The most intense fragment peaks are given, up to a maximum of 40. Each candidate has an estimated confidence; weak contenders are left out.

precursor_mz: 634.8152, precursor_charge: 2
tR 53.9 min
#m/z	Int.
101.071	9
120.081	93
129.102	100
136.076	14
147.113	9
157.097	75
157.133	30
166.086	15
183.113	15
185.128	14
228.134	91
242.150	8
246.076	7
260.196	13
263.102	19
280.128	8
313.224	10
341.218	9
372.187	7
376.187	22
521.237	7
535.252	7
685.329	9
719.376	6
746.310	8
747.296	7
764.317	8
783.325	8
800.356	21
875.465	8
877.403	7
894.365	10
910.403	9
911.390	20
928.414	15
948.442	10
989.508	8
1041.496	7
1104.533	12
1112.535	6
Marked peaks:
m/z 129.102: a2
m/z 120.081: Imm-F
m/z 228.134: b3
m/z 157.097: b2
m/z 157.133: internal AL-CO
m/z 800.356: y6
m/z 911.390: y7-NH3
m/z 263.102: y2-NH3
m/z 928.414: y7
m/z 166.086: y1
m/z 136.076: Imm-Y
m/z 185.128: internal AL
m/z 313.224: a4
m/z 910.403: y7-H2O
m/z 341.218: b4
m/z 685.329: y5
m/z 101.071: Imm-Q
m/z 783.325: y6-NH3
m/z 989.508: b9
m/z 280.128: y2
m/z 875.465: b8
m/z 242.150: internal LQ
m/z 372.187: internal QDK
m/z 521.237: internal DKYN
m/z 535.252: internal QDKY
m/z 1041.496: y8
m/z 1112.535: y9
Top hit: GVALQDKYNNF - 99%
Modified residues: none
Molecular formula: C57H85N15O18
Calculated monoisotopic mass: 1267.6197 Da
Precursor mass error: -3.0 ppm
Taxon: Segatella baroniae
Observed mass: 1267.616 Da
Stretches of unproven order: G1-V2, K7-Y8

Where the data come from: The biological source of the sample is Segatella baroniae B14. Conditions of this sample: strain: B14; material: cells; medium: M2-B. Proteins were proteolysed with trypsin. Fragmentation by HCD; spectra measured on Q Exactive HF.